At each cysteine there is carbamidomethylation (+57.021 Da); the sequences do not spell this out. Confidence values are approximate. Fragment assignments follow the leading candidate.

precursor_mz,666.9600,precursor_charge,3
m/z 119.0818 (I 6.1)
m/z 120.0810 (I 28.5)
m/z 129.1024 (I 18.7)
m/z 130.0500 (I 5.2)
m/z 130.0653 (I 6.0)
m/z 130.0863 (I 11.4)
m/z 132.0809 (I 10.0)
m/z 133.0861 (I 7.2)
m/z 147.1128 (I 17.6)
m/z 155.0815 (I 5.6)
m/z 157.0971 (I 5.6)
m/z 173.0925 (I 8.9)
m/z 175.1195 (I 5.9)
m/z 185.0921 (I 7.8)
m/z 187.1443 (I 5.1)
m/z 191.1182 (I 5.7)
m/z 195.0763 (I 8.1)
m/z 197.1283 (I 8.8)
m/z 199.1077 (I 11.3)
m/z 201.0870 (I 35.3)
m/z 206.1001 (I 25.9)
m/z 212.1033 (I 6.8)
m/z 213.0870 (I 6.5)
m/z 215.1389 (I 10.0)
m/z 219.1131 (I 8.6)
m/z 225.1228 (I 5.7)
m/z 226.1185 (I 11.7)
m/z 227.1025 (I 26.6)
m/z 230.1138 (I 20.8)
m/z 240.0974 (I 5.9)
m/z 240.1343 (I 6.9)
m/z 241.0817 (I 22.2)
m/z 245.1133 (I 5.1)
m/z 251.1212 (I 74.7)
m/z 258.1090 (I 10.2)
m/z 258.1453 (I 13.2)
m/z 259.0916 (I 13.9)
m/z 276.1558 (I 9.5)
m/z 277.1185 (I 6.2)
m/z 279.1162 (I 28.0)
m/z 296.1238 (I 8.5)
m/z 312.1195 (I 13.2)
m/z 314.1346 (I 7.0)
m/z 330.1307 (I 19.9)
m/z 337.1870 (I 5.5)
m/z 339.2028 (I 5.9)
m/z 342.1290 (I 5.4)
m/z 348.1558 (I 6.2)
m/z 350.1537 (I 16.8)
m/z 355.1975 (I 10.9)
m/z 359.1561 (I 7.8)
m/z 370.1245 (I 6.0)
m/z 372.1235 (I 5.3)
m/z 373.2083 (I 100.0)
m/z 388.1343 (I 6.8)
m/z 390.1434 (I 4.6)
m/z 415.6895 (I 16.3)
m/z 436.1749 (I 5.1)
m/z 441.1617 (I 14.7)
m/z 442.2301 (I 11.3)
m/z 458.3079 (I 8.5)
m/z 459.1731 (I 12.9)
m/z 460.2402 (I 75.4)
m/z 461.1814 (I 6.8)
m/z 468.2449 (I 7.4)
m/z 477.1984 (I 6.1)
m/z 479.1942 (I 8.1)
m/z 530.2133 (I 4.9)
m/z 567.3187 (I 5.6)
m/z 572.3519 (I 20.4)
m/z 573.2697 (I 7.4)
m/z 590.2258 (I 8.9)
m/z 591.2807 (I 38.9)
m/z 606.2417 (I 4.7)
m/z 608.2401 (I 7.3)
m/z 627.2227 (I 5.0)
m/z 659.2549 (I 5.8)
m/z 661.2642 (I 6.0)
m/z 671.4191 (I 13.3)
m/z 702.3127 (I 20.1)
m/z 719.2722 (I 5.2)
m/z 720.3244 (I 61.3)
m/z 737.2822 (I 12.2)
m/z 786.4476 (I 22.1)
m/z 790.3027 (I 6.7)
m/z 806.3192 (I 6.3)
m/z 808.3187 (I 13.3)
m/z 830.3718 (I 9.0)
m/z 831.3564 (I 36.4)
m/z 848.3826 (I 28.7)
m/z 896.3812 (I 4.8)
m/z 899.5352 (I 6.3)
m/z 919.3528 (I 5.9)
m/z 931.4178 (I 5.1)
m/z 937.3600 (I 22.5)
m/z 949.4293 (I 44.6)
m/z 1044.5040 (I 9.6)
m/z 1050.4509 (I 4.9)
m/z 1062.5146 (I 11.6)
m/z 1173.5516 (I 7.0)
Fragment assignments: y1 (147.1128); y2 (276.1558); y3 (373.2083); y4 (460.2402); y5 (591.2807); y6 (720.3244); y7 (848.3826); y8 (949.4293); y9 (1062.5146); b2 (279.1162); b3 (350.1537); b4 (479.1942); b5 (608.2401); b6 (737.2822); b7 (808.3187); b8 (937.3600); b9 (1050.4509); y1-18 (129.1024); y1-17 (130.0863); y2-18 (258.1453); y3-18 (355.1975); y4-18 (442.2301); y5-18 (573.2697); y6-18 (702.3127); y7-18 (830.3718); y7-17 (831.3564); y7-18^2 (415.6895); y8-18 (931.4178); y9-18 (1044.5040); y10-18 (1173.5516); b4-18 (461.1814); b5-18 (590.2258); b6-18 (719.2722); b7-18 (790.3027); b8-18 (919.3528); a2 (251.1212); int. SP-28 (157.0971); int. AE-28 (173.0925); int. SP (185.0921); int. LT-28 (187.1443); int. FA-28 (191.1182); int. LT-18 (197.1283); int. PE-28 (199.1077); int. AE (201.0870); int. TQ-18 (212.1033); int. LT (215.1389); int. FA (219.1131); int. PE (227.1025); int. TQ (230.1138); int. QE-18 (240.0974); int. EE-18 (241.0817); int. QE (258.1090); int. EE (259.0916); int. SPE-18 (296.1238); int. AEE-18 (312.1195); int. SPE (314.1346); int. AEE (330.1307); int. FAE (348.1558); int. TQE (359.1561); int. EEE-18 (370.1245); int. EEE (388.1343); int. AEEE (459.1731); int. FAEE (477.1984); immonium F (120.0810)
First choice: MFAEEEAELTQEMSPEK (prob. 0.99)
Theoretical neutral mass: 1997.8598 Da
Matched intensity: 79%
Neutral mass: 1997.858 Da

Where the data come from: Species of origin: Homo sapiens. The proteins had been digested by trypsin. Fragmentation was done with HCD.